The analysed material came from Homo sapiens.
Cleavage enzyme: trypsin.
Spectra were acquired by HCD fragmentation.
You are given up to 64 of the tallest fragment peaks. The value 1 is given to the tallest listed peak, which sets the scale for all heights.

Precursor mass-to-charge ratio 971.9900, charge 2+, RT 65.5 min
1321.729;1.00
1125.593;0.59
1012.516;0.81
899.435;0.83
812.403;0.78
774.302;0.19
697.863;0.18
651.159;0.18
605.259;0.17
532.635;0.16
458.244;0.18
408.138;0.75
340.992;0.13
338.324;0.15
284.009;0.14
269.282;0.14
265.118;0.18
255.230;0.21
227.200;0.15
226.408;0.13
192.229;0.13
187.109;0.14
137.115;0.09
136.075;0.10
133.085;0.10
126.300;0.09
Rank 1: YEDVNPVLLSGPEAPWR picked at isotope +1
Certainty: 90%
Modifications: none | Formula: C89H132N22O27 | Monoisotopic mass: 1940.9632 Da | Share of listed intensity explained: 68% | From protein: Multiple inositol polyphosphate phosphatase 1 (MINPP1, Q9UNW1) | Taxon: Homo sapiens
Peak identities: imm Y (136.08); a(2) (265.12); b(3) (408.14); y(3) (458.24); y(7) (812.40); y(8) (899.44); y(9) (1012.52); y(10) (1125.59); y(12) (1321.73)